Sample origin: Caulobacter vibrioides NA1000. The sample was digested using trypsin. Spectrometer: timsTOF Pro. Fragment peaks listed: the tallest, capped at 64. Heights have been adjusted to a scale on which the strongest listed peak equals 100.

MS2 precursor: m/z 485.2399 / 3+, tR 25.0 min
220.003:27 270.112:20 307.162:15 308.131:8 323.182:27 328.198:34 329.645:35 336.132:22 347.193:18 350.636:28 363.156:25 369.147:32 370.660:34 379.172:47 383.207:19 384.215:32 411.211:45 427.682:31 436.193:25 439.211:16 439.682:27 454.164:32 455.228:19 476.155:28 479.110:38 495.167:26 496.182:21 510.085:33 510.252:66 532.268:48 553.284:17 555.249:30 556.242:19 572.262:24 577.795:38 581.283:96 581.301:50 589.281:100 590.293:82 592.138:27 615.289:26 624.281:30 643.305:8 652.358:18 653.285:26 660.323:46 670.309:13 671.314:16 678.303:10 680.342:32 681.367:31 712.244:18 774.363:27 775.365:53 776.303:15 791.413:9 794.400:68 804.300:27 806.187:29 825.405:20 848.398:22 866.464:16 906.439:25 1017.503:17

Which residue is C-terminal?
R, that is, arginine.

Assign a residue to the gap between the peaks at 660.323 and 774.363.
Observed 114.040, residue mass 114.043, matched to asparagine (N).

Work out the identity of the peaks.
y7-NH3(2+) (379.172), b4 (439.211), b5 (510.252), y4 (532.268), y5-NH3 (572.262), b6 (581.283), y5 (589.281), y6-NH3 (643.305), a7 (652.358), y6 (660.323), b7 (680.342), y7 (774.363), b8 (794.400), b9-NH3 (848.398)

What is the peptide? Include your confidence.
AVMHAAVNAGWNGR
Match confidence: confident
Runners-up: -